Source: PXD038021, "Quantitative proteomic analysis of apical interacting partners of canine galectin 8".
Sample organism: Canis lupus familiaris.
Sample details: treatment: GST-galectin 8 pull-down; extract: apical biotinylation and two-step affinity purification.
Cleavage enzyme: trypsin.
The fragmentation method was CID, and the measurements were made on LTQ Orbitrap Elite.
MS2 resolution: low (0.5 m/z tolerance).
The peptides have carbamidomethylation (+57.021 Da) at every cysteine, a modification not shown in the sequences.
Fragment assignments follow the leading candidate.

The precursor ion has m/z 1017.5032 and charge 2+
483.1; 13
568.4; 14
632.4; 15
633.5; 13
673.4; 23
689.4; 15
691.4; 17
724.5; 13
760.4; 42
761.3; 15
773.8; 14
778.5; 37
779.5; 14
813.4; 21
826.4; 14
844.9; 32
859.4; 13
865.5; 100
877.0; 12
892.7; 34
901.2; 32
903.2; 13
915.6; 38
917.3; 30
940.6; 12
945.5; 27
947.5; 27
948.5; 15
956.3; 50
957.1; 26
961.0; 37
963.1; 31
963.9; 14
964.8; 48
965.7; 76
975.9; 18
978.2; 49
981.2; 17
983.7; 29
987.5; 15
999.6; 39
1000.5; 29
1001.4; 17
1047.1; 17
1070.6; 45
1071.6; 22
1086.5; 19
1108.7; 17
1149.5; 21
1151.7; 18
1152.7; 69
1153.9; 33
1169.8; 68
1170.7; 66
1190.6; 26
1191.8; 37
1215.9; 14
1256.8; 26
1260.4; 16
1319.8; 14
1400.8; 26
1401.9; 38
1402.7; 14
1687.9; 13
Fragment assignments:
mz,ion
691.4,y6
778.5,y7 +S
865.5,y8 +S
1191.8,y11 +QVV
1319.8,y12 +K
903.2,y16^2
1070.6,b9
1169.8,b10 +V
1256.8,b11 +S
1687.9,b15
901.2,b16^2 +L
673.4,y6-18
947.5,y9-17
826.4,b7-17
1151.7,b10-18
779.5,y7+i
948.5,y9-17+i
1071.6,b9+i
Sequence: QTEELNKQVVSSSEQLQS (confidence 99%)
Modified residues: none
Molecular formula: C83H140N24O35
Share of listed intensity explained: 30%
Neutral mass: 2032.992 Da
Specificity: one end was not made by the enzyme